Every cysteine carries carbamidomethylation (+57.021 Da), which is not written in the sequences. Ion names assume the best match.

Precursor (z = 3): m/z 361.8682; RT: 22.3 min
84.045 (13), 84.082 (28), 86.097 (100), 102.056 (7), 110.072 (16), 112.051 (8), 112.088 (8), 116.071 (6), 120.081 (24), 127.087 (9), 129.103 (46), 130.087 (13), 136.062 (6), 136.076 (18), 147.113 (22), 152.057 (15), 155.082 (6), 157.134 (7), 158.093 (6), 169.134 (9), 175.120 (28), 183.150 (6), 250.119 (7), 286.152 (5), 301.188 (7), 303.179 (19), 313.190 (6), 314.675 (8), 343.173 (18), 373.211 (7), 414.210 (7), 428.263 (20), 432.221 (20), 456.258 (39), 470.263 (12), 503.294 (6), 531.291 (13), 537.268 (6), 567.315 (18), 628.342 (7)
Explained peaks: 86.097 Imm-L/I, 456.258 b4, 175.120 y1, 428.263 a4, 432.221 y3, 303.179 y2, 343.173 b3, 84.045 Imm-E-H2O, 531.291 y4, 112.088 Imm-R-NH3, 314.675 y5^2, 628.342 y5, 102.056 Imm-E, 414.210 y3-H2O, 158.093 y1-NH3, 286.152 b2
Candidates:
1. REGLPVEQR: very strong
Modifications: none
Theoretical neutral mass: 1082.5833 Da
Mass error: -0.4 ppm
Intensity explained: 51%
Backbone bonds with an ion: 7 of 8
Protein match: Alpha-ketoglutarate-dependent dioxygenase FTO (FTO, Q9C0B1)
Location: 423-431
Protein's organism: Homo sapiens
Order not fixed by the main ion series: R1-E2

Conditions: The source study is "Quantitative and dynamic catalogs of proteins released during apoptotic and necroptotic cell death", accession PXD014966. Source organism: Homo sapiens. Experimental condition: treatment: vehicle (DMSO); time: 7 h; method: label-free. Enzyme used for proteolysis: trypsin. Acquired with HCD fragmentation.